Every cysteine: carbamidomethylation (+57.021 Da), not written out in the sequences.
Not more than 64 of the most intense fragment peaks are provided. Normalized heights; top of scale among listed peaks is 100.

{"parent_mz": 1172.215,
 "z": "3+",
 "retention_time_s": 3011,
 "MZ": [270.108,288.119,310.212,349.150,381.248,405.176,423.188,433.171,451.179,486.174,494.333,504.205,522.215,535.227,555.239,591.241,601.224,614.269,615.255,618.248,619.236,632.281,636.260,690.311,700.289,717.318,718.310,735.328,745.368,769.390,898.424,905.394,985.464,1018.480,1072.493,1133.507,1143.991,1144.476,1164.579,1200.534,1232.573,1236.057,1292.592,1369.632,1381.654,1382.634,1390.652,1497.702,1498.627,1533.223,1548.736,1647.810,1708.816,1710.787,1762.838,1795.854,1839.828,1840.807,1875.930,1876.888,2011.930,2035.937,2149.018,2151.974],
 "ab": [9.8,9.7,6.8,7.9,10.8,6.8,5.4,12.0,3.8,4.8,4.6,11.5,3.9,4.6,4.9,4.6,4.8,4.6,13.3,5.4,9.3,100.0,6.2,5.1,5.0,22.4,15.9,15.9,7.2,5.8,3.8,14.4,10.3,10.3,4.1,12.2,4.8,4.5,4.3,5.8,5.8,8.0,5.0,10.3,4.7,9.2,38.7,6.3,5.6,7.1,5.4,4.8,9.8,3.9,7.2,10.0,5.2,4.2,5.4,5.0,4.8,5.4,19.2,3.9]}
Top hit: ESAYANVPVIALCDTDSPLEHVDICIPCNNK [0.99]
Modified residues: only the fixed ones | Calculated mass: 3513.6214 Da | Matched intensity: 70% | Bonds covered: 20 of 30 | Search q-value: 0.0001 | From protein: Small ribosomal subunit protein uS2 (Q8MPF7) | Protein positions: 137-167 | Measured neutral mass: 3513.623 Da
Interpreted peaks:
270.108  b3-18
288.119  b3
310.212  int PVI
349.150  int YAN
381.248  int PVIA
423.188  a4
433.171  b4-18
451.179  b4
486.174  int PCNN
494.333  int PVIAL
504.205  b5-18
522.215  b5
535.227  y4
615.255  y5-17
618.248  b6-18
619.236  b6-17
632.281  y5
636.260  b6
717.318  b7-18
735.328  b7
745.368  y6
898.424  y15^2
905.394  y7
1018.480  y8
1133.507  y9
1143.991  y19^2
1200.534  y20^2
1232.573  y10
1236.057  y21^2
1292.592  y22^2
1369.632  y11
1381.654  y24-18^2
1390.652  y24^2
1708.816  y14
1795.854  y15
2011.930  y17

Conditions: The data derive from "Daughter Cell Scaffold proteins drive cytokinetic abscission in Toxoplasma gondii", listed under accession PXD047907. The sample under study is from Toxoplasma gondii GT1. Tachyzoite lysates immunoprecipitated with anti-HA (Protein A beads); inputs urea/trypsin digested, IPs digested with iST kit (Trypsin/LysC); nanoLC C18 90 min gradient on Q Exactive HF, DDA top20 HCD. Conditions of this sample: material: tachyzoites. Enzyme used for proteolysis: trypsin.